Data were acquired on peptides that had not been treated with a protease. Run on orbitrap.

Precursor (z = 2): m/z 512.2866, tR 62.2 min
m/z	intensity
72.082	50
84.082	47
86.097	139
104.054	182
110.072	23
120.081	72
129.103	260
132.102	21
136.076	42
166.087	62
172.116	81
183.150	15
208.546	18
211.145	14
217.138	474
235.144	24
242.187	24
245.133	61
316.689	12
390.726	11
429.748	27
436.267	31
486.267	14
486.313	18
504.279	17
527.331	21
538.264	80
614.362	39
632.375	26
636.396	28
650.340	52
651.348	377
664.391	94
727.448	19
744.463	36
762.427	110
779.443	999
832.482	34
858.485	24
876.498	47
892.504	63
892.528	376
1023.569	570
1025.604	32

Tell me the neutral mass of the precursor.
With 1.00728 as the proton mass, (m/z − 1.00728) × 2 = 1022.559 Da.

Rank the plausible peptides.
MLKIRSEF (confidence 98%)

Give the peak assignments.
K-NH3 immonium (84.082), L/I immonium (86.097), M immonium (104.054), F immonium (120.081), y_1 (166.087), a_2 (217.138), b_4-NH3++ (235.144), int(LK) (242.187), b_2 (245.133), b_7++ (429.748), int(IRSE) (486.267), b_4 (486.313), y_4 (538.264), y_5 (651.348), y_6 (779.443), b_7 (858.485), y_7 (892.528), p (1023.569)